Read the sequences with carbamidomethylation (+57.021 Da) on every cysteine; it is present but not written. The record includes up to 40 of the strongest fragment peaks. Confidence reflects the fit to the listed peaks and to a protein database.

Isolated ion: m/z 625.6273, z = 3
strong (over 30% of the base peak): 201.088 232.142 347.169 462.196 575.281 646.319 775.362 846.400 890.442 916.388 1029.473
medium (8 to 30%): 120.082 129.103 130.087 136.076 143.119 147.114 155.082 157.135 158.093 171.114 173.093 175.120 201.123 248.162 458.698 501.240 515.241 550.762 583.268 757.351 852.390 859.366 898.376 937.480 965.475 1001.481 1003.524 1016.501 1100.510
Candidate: EARPM[Oxidation]EEGLAEAIDDGR - 98%
Protein match: Elongation factor 2 (LOS1, Q9ASR1) | Observed mass: 1873.860 Da | Order not fixed by the main ion series: E1-A2, R3-E7
Explained peaks: {"GL-CO internal": 143.119, "y1-NH3": 158.093, "GL internal": 171.114, "a2": 173.093, "y1": 175.120, "b2": 201.088, "y2": 232.142, "y3": 347.169, "b8 2+": 458.698, "y4": 462.196, "b9 2+": 515.241, "b10 2+": 550.762, "y5": 575.281, "b5-H2O": 583.268, "y6": 646.319, "y7-H2O": 757.351, "y7": 775.362, "y8": 846.400, "b8-CH4SO": 852.390, "b7": 859.366, "b8-H2O": 898.376, "b8": 916.388, "b9-CH4SO": 965.475, "a9": 1001.481, "y10": 1016.501, "b9": 1029.473, "b10": 1100.510}

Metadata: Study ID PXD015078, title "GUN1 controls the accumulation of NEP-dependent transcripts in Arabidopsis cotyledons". The sample analysed here came from Arabidopsis thaliana. Soluble protein extracts from 6-day-old seedlings grown on plates with or without the plastid translation inhibitor lincomycin were analysed by DDA proteomics to find chloroplast transit peptide fragments. Wild type and gun1 mutants were compared; the runs here are wild type (Col-0) only. Experimental condition: strain: Col-0; genotype: wild type; material: seedlings (cotyledons); treatment: lincomycin; time: 6 days after sowing; extract: soluble protein fraction. Peptides were generated by digestion with trypsin. Measured on Q Exactive.